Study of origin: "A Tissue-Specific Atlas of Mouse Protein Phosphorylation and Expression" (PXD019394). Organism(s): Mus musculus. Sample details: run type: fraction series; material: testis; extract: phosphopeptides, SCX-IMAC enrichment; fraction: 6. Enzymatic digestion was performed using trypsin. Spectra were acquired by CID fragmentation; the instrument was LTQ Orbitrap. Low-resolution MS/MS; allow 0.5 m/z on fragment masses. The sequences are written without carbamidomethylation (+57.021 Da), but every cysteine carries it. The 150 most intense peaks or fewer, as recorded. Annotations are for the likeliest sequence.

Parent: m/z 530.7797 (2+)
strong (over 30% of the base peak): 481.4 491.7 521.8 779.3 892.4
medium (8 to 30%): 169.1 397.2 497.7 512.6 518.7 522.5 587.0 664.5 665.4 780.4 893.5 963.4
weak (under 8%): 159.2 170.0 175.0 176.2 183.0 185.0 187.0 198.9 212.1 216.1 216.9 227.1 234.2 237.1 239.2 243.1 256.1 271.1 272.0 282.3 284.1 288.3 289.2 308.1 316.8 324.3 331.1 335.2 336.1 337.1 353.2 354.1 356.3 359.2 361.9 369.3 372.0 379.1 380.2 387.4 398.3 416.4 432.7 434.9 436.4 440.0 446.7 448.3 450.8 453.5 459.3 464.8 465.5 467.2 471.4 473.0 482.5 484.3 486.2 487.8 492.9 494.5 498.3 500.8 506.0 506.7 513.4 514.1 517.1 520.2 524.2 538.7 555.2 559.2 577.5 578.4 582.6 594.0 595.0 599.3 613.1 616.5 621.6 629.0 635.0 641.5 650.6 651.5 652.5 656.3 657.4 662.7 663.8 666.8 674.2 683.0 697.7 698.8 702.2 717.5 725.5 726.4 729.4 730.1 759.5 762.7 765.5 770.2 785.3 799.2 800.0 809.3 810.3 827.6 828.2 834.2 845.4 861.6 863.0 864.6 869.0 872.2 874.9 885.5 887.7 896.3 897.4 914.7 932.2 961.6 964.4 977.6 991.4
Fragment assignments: 335.2 [y3 +TSK]; 448.3 [y4 +L]; 664.5 [y6 +SE]; 779.3 [y7 +D]; 892.4 [y8 +L]; 963.4 [y9 +A]; 169.1 [b2 +PA]; 282.3 [b3 +L]; 397.2 [b4 +D]; 726.4 [b7 +SEL]; 827.6 [b8 +T]; 559.2 [y5-H2O]; 379.1 [b4-H2O]; 809.3 [b8-H2O]; 521.8 [precursor-H2O 2+]; 398.3 [b4 iso1]; 665.4 [y6 iso1]; 780.4 [y7 iso1]; 810.3 [b8-H2O iso1]; 893.5 [y8 iso1]; 964.4 [y9 iso1]
Top candidate: PALDSELTSK [firm, 99%]
Modified residues: none
Molecular formula: C45H77N11O18
Monoisotopic mass: 1059.5448 Da
Precursor error: +0.0 ppm
Matched intensity: 41%
Bonds covered: 7 of 9
Cleavage: one end was not made by the enzyme
Stretches of unproven order: S5-E6, S9-K10